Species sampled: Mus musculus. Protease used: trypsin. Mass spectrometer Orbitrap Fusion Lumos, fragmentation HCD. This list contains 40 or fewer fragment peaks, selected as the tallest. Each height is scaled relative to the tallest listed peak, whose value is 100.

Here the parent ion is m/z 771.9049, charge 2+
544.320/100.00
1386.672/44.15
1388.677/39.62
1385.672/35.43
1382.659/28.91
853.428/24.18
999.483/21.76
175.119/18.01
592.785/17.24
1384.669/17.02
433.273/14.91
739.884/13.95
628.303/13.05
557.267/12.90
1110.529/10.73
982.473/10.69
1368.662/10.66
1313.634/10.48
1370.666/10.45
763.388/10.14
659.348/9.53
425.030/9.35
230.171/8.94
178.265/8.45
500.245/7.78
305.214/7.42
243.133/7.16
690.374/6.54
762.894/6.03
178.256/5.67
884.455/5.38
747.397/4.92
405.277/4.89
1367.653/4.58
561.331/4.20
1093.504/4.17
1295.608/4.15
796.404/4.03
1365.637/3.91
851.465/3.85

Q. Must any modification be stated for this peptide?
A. Yes. On the peptide: a TMTpro tag on the N-terminus.

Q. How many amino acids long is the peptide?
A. It has 12 residues.

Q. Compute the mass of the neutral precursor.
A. Evaluating 2 × (m/z − 1.00728) gives 1541.795 Da.

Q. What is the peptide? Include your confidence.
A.
#1 [+304.2071]-QQEGHDGGAALR - confident, 99%

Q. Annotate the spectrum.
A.
175.119	y1
544.320	y6
659.348	y7
796.404	y8
853.428	y9
982.473	y10
1110.529	y11
433.273	b1
561.331	b2
690.374	b3
747.397	b4
884.455	b5
999.483	b6
500.245	b6(2+)
557.267	b8(2+)
592.785	b9(2+)
628.303	b10(2+)
1093.504	y11-NH3
405.277	a1
762.894	parent-H2O(2+)
763.388	parent-NH3(2+)
305.214	whole tag

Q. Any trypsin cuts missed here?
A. No missed sites.

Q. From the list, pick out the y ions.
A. y1, y6, y7, y8, y9, y10 and y11.

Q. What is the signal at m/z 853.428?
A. For m/z 853.428, the assignment is y9: the last 9 residues (GHDGGAALR), charge 1+.